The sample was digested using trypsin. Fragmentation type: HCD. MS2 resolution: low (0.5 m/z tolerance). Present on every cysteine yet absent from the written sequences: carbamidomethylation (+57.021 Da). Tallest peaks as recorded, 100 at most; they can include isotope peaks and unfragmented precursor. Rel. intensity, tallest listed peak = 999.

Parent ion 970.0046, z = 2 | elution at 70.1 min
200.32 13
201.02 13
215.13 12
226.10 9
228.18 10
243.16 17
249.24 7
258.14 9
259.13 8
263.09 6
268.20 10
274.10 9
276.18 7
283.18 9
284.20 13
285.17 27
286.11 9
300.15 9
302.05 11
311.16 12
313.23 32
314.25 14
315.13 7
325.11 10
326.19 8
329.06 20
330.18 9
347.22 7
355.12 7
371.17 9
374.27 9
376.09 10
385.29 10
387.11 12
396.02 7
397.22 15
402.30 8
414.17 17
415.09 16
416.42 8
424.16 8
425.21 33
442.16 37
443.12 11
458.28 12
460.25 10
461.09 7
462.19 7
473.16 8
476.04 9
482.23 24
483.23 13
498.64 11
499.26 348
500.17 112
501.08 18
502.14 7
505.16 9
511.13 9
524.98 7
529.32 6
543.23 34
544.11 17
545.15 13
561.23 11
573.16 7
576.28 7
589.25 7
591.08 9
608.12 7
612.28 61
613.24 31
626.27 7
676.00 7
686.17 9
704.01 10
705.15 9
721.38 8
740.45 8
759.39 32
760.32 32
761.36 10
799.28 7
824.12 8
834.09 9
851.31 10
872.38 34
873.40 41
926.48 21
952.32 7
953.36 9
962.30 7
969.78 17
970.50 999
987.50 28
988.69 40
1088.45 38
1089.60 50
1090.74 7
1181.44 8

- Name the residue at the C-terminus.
  It is arginine (R).

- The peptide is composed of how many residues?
  The peptide is 17 residues long.

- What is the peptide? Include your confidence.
  GAALEFDFTDLFIPQVR 99%

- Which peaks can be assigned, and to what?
  y2	274.10
y3	402.30
y4	499.26
y5	612.28
y6	759.39
y7	872.38
y8	987.50
y9	1088.45
b4	313.23
b5	442.16
b6	589.25
b8	851.31
b9	952.32
y4-NH3	482.23
b5-H2O	424.16
b7-H2O	686.17
a4	285.17
a5	414.17
a6	561.23
b5 iso1	443.12
y4 iso1	500.17
y5 iso1	613.24

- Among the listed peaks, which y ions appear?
  y2, y3, y4, y5, y6, y7, y8 and y9.